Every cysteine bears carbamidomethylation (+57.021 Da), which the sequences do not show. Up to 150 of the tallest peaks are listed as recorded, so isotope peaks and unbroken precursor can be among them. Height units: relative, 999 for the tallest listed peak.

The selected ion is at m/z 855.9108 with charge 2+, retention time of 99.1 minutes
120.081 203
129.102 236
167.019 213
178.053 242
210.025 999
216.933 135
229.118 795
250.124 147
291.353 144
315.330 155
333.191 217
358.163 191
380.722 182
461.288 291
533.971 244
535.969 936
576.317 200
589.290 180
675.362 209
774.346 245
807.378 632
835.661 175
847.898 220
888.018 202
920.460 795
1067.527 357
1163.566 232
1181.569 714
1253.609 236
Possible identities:
  LDETANFLCADKWK 0.99
Modified residues: only the fixed ones
Monoisotopic mass: 1709.8083 Da
Mass error: -0.7 ppm
Share of listed intensity explained: 53%
Bonds covered: 9 of 13
Organism: Caenorhabditis elegans
Measured neutral mass: 1709.807 Da
Fragment ions:
120.081	Imm-F
129.102	y1-H2O
229.118	b2
333.191	y2
358.163	b3
461.288	y3
576.317	y4
774.346	b7-NH3
807.378	y6
920.460	y7
1067.527	y8
1163.566	y9-H2O
1181.569	y9

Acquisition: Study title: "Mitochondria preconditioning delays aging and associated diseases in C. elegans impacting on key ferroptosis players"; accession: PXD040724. Species of origin: Caenorhabditis elegans. Conditions of this sample: material: whole worms; extract: tryptic digest of worm lysate. Digestion of the proteins employed trypsin. The experiment used Q Exactive as its mass spectrometer.